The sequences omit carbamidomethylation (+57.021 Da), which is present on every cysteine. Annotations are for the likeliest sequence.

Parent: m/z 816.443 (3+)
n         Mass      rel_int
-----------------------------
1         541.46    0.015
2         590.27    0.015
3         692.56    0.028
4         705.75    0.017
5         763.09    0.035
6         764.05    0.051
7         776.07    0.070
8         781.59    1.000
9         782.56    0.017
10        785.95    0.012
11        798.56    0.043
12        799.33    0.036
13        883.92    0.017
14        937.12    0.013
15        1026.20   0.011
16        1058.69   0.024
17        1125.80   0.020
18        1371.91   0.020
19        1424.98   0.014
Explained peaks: [(1424.98, "b(12)"), (781.59, "b(7) or b(13)^2+")]
Peptide candidates: {"VPTVVREEWVNDHTREIVIR": "probable, 90%"}
Formula: C108H175N33O32
Intensity explained: 70%
Cleavages seen: 1 of 19
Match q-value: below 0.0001
From protein: Cornulin (Crnn, D3YUU6)
Protein positions: 460-479
Taxon: Mus musculus
Order not shown by the fragments: V1-D12, H13-R20

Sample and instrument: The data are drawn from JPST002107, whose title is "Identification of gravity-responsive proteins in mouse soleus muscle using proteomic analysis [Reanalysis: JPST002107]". Source organism: Mus musculus. The sample: strain: C57BL/6J; material: soleus muscle; treatment: spaceflight. Protein digestion was performed with trypsin. Measurements were performed with LTQ Orbitrap Elite as the instrument. Low-resolution MS/MS; allow 0.5 m/z on fragment masses.